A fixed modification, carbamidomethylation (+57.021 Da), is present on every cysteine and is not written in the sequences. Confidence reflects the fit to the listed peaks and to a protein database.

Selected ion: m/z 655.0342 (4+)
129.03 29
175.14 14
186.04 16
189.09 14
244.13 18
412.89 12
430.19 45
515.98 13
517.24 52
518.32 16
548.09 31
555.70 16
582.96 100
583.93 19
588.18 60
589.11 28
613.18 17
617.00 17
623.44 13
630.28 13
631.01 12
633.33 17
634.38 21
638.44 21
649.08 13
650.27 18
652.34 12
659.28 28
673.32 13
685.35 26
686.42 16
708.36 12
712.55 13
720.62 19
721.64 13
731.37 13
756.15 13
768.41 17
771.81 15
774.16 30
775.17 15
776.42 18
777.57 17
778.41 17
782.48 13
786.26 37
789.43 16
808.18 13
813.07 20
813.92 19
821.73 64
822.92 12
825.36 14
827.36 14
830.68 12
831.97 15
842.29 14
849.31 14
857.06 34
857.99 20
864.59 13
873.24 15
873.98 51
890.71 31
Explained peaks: 175.14 y1, 430.19 y4, 517.24 y5, 588.18 y6, 659.28 y7, 774.16 y8, 821.73 y16²⁺, 849.31 b15²⁺, 786.26 b22³⁺, 244.13 y2-H2O, 518.32 y5+i, 589.11 y6+i, 775.17 y8+i
Hits:
1) MHLQNTHNTM[+15.9949]ESNAAM[+15.9949]DAASPASR - 0.55
2) M[+15.9949]HLQNTHNTM[+15.9949]ESNAAMDAASPASR - 0.30
3) M[+15.9949]HLQNTHNTMESNAAM[+15.9949]DAASPASR - 0.15
Measured neutral mass: 2616.108 Da

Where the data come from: Organisms in this study: Drosophila melanogaster and Homo sapiens. The protease used was trypsin. Run on Orbitrap Fusion. Fragments were measured at unit resolution, so match them within 0.5 m/z.